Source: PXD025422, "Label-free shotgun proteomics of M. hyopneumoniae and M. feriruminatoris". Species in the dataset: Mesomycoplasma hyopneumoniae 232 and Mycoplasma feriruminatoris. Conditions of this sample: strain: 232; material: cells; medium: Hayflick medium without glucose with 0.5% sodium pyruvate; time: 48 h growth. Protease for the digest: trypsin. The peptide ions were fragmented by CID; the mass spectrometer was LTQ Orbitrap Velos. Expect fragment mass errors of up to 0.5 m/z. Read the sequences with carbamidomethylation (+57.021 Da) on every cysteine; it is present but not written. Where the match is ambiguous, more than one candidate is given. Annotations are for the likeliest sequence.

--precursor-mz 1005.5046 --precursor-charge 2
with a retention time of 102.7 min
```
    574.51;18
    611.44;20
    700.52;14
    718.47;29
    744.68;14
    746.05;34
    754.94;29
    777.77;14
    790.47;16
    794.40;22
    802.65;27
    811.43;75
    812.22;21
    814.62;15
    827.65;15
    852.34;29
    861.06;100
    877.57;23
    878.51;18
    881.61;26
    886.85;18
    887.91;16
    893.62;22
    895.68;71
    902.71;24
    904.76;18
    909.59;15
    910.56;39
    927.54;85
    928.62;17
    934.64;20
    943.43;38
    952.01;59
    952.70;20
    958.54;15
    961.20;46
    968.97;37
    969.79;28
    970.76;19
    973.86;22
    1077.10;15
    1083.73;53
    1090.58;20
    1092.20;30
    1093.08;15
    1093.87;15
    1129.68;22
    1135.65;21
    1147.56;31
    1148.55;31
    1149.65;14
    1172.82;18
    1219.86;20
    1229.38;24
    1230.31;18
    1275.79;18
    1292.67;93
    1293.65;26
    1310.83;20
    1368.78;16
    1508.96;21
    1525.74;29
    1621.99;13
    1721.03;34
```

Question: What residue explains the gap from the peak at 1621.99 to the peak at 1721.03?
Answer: A gap of 99.04 fits valine (V), residue mass 99.07.

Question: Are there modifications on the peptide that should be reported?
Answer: No.

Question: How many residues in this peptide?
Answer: Residue count: 18.

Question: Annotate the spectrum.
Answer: 700.52 is b6 or y7-H2O, 718.47 is y7, 814.62 is b7, 881.61 is y8, 909.59 is b8-H2O, 910.56 is b8-NH3, 927.54 is b8, 928.62 is b8 isotope, 1083.73 is y10, 1129.68 is b10, 1275.79 is b11-NH3, 1292.67 is b11, 1293.65 is b11 isotope, 1310.83 is y12, 1508.96 is b13 or y14-NH3, 1525.74 is y14, 1621.99 is b14, 1721.03 is b15

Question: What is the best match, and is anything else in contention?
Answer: {"NQLENTNITTYSELVSLA": "high"}

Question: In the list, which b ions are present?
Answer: b7, b8, b10, b11, b14 and b15.

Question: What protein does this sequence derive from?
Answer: ATP-dependent zinc metalloprotease FtsH (ftsH, Q601M7, Mesomycoplasma hyopneumoniae), residues 111 to 128.

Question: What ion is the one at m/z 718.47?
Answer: The annotation at m/z 718.47 is y7, which stands for the last 7 residues (SELVSLA), charge 1+.